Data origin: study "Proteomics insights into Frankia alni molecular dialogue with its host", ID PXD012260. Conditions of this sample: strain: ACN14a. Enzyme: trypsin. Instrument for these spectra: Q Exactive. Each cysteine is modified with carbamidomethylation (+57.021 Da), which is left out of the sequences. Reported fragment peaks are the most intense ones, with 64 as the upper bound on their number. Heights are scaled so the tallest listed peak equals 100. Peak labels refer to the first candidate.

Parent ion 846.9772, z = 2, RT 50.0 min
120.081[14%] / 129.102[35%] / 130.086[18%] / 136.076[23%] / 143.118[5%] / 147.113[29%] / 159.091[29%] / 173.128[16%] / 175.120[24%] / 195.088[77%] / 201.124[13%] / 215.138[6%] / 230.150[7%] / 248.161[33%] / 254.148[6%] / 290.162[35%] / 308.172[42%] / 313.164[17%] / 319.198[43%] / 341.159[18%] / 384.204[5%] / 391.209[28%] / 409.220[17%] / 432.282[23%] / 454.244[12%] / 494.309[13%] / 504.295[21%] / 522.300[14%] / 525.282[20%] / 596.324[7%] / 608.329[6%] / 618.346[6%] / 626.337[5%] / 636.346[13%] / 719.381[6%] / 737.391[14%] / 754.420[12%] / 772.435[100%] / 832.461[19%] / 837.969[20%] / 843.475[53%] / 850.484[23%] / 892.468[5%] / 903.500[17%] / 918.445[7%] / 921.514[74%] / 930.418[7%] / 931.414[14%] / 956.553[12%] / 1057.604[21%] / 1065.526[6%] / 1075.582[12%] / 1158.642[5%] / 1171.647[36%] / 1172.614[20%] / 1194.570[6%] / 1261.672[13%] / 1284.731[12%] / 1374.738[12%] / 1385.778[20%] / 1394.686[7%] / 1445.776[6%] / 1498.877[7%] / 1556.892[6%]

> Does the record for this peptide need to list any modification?
No.

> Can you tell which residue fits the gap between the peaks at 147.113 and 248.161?
The gap amounts to 101.048; the matching residue is threonine (T) at residue mass 101.048.

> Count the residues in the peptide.
16 residues in total.

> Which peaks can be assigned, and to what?
m/z 147.113: y1
m/z 248.161: y2
m/z 319.198: y3
m/z 432.282: y4
m/z 772.435: y7
m/z 843.475: y8
m/z 956.553: y9
m/z 1057.604: y10
m/z 1171.647: y11
m/z 1284.731: y12
m/z 1385.778: y13
m/z 195.088: b2
m/z 308.172: b3
m/z 409.220: b4
m/z 522.300: b5
m/z 636.346: b6
m/z 737.391: b7
m/z 850.484: b8
m/z 921.514: b9
m/z 1075.582: b11
m/z 1261.672: b12
m/z 129.102: y1-18
m/z 130.086: y1-17
m/z 230.150: y2-18
m/z 754.420: y7-18
m/z 290.162: b3-18
m/z 391.209: b4-18
m/z 504.295: b5-18
m/z 719.381: b7-18
m/z 832.461: b8-18
m/z 903.500: b9-18
m/z 494.309: a5
m/z 837.969: precursor-18(2+)
m/z 215.138: internal IT
m/z 341.159: internal PGW
m/z 454.244: internal PGWI
m/z 525.282: internal PGWIA
m/z 159.091: immonium W

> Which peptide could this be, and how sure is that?
HGITINTIAPGWIATK
Conf.: firm, 99%

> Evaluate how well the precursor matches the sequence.
With a calculated m/z of 846.9752, the error comes to +2.3 ppm.

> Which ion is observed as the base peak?
The ion observed at m/z 772.435 is y7. It represents the last 7 residues (PGWIATK), charge 1+.

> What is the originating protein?
3-oxoacyl-[acyl-carrier-protein] reductase (FRAAL3528, Q0RJY9), residues 172 to 187.